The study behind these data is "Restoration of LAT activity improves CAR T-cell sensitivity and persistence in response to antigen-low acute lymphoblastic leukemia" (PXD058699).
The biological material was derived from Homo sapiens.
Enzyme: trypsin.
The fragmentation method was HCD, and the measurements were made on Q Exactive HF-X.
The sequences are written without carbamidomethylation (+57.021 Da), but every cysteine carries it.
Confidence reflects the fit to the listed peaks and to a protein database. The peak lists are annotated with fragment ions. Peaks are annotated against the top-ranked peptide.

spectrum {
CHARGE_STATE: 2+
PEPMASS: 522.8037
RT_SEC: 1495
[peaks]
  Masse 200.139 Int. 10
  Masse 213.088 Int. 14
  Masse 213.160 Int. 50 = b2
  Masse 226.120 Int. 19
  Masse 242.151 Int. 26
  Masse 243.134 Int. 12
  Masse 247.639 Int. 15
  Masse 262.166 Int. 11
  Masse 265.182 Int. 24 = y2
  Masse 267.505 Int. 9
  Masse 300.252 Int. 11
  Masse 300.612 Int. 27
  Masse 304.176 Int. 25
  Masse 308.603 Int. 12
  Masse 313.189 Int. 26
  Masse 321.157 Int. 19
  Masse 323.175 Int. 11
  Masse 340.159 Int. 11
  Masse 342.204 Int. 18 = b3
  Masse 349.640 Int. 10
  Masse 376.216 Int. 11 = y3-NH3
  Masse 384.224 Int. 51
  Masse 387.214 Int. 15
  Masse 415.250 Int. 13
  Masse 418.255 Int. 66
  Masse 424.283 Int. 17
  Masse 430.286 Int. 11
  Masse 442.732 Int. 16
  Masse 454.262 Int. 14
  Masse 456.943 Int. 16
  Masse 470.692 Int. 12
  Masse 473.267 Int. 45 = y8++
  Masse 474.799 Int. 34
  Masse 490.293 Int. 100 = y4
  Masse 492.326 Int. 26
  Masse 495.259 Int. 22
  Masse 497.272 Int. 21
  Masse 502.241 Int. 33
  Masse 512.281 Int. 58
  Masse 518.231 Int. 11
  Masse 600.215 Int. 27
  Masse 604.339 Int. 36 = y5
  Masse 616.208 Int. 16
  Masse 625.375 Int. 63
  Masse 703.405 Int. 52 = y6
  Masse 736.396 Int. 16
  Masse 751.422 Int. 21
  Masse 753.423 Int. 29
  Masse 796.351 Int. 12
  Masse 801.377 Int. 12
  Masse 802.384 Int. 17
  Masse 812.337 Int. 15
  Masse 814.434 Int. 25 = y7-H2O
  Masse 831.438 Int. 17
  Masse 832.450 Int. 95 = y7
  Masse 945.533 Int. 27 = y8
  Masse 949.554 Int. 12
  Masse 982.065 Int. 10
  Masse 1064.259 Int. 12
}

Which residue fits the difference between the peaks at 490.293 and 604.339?
Taking the difference yields 114.046, in agreement with asparagine (N), residue mass 114.043.

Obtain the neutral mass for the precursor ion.
A neutral mass of 1043.593 Da follows from (m/z − 1.00728) × 2.

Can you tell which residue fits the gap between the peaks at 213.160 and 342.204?
With a residue mass of 129.043, glutamate (E) matches the gap of 129.044.

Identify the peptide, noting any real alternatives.
VLEVNPQNK[+4.0251], 99%

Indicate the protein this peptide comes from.
Peptidyl-prolyl cis-trans isomerase FKBP5 (FKBP5, Q13451), residues 377 to 385.

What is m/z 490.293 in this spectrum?
Assignment for m/z 490.293: y4, i.e. the last 4 residues (PQNK), charge 1+.